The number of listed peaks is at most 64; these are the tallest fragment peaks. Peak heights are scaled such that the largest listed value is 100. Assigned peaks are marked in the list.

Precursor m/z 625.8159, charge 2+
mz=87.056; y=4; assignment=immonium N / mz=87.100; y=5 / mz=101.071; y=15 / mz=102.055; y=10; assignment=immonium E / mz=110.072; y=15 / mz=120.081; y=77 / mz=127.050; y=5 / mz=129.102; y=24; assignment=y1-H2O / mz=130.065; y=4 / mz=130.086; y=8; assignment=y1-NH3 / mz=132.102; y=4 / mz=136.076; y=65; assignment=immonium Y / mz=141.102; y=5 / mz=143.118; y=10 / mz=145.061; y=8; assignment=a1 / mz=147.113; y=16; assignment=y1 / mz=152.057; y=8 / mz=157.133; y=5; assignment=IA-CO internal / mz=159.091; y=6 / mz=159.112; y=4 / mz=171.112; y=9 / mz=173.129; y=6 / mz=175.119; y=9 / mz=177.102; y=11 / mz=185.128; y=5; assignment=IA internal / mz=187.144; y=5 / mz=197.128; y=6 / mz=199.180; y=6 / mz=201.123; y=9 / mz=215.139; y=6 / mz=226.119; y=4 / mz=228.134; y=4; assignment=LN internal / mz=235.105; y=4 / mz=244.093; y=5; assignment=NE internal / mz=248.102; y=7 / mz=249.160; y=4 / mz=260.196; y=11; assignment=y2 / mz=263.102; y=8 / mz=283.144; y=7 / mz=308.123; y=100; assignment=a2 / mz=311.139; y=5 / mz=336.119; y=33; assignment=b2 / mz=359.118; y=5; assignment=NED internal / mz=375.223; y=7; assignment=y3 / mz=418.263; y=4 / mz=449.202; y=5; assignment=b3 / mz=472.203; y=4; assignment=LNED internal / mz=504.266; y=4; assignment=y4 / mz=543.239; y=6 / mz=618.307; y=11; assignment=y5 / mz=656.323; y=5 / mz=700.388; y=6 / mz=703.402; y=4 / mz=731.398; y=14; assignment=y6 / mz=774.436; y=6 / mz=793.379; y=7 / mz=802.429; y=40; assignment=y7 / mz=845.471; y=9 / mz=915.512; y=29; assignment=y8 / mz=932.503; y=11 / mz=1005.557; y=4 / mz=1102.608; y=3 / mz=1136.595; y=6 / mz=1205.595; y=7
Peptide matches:
- [Carbamidomethyl]-DYIALNEDLK | 60%
- D[Carbamidomethyl]YIALNEDLK | 5%
- something unlisted | 35%
The peaks do not settle the modification site.
Neutral mass: 1249.617 Da

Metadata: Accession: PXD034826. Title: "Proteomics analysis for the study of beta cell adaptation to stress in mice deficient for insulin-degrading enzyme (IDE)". The analysed material came from Mus musculus. The protein sample was treated with trypsin for digestion. Recorded on timsTOF. Note that fragments of known charge are reported as if singly charged.